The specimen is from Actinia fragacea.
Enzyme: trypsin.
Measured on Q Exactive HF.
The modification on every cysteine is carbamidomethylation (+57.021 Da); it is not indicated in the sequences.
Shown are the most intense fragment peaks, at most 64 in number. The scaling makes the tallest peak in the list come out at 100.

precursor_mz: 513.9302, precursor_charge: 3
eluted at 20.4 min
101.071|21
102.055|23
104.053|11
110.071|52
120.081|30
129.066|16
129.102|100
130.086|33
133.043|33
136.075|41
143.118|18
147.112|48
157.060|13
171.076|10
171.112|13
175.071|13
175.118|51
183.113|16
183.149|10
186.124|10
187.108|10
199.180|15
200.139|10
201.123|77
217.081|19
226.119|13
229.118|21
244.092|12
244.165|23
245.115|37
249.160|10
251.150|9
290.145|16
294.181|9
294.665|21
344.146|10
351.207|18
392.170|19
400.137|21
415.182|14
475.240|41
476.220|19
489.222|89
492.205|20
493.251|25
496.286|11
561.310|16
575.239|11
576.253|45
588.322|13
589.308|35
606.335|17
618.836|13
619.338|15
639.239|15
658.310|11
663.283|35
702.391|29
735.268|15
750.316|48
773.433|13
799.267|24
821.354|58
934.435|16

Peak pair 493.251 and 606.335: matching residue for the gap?
They sit 113.084 apart, and that matches leucine or isoleucine (L/I) (residue mass 113.084).

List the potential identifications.
QVQHILASSSPCGR, 99%

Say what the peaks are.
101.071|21 [a1]
102.055|23 [?]
104.053|11 [?]
110.071|52 [Imm-H]
120.081|30 [?]
129.066|16 [?]
129.102|100 [?]
130.086|33 [?]
133.043|33 [Imm-C(cam)]
136.075|41 [?]
143.118|18 [?]
147.112|48 [?]
157.060|13 [int(SS-18)]
171.076|10 [?]
171.112|13 [?]
175.071|13 [int(SS)]
175.118|51 [y1]
183.113|16 [?]
183.149|10 [?]
186.124|10 [?]
187.108|10 [?]
199.180|15 [?]
200.139|10 [a2]
201.123|77 [?]
217.081|19 [?]
226.119|13 [?]
229.118|21 [?]
244.092|12 [?]
244.165|23 [?]
245.115|37 [y4(2+)]
249.160|10 [?]
251.150|9 [int(HI)]
290.145|16 [?]
294.181|9 [?]
294.665|21 [b5-18(2+)]
344.146|10 [?]
351.207|18 [b6-18(2+)]
392.170|19 [y3]
400.137|21 [?]
415.182|14 [?]
475.240|41 [b4-18]
476.220|19 [b4-17]
489.222|89 [y4]
492.205|20 [?]
493.251|25 [b4]
496.286|11 [?]
561.310|16 [?]
575.239|11 [?]
576.253|45 [y5]
588.322|13 [b5-18]
589.308|35 [b5-17]
606.335|17 [b5]
618.836|13 [?]
619.338|15 [?]
639.239|15 [?]
658.310|11 [?]
663.283|35 [y6]
702.391|29 [b6-17]
735.268|15 [?]
750.316|48 [y7]
773.433|13 [b7-17]
799.267|24 [?]
821.354|58 [y8]
934.435|16 [y9]